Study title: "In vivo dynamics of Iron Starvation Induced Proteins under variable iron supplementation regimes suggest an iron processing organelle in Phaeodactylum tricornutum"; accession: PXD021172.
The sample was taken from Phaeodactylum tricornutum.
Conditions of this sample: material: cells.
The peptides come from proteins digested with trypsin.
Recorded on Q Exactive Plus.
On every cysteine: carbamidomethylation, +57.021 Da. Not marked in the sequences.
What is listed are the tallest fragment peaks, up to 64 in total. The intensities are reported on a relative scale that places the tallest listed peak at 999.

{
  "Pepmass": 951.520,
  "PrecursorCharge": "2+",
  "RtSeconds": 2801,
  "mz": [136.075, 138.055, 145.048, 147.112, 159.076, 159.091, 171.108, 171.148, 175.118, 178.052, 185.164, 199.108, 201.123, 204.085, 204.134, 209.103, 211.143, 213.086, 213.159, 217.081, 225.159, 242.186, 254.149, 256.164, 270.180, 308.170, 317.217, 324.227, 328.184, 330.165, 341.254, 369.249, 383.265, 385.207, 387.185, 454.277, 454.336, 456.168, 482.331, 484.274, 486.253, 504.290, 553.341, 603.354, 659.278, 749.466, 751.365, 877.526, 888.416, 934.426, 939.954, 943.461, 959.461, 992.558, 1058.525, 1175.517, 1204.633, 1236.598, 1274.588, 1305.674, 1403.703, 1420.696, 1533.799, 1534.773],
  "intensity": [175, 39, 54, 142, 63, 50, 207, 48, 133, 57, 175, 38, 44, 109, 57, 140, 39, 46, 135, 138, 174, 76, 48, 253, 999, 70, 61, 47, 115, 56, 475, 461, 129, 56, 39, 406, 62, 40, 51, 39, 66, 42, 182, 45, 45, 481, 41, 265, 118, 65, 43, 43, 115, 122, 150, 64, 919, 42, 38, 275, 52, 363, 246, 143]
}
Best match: LGVVIDTPDDGAPVVHAVK, 0.99
PTMs: none | Molecular formula: C85H140N22O27 | Monoisotopic mass: 1901.0258 Da | Bond coverage: 12 of 18 | Protein: PDZ domain-containing protein (PHATRDRAFT_47657, B7G4F8) | Observed mass: 1901.025 Da
Annotation:
mz,ion
270.180,b3
1204.633,y12
749.466,y7
341.254,a4
369.249,b4
454.277,y4
1420.696,y14
1305.674,y13
877.526,y9
256.164,int. GVV
1533.799,y15
553.341,y5
185.164,int. VI-28
147.112,y1
209.103,int. HA
217.081,int. DT
213.159,int. VI
992.558,y10
328.184,int. VID
242.186,a3
308.170,int. VHA
454.336,a5
317.217,y3
330.165,int. IDT
482.331,b5
213.086,int. PD
504.290,int. PVVHA
456.168,int. PDDGA
199.108,int. TP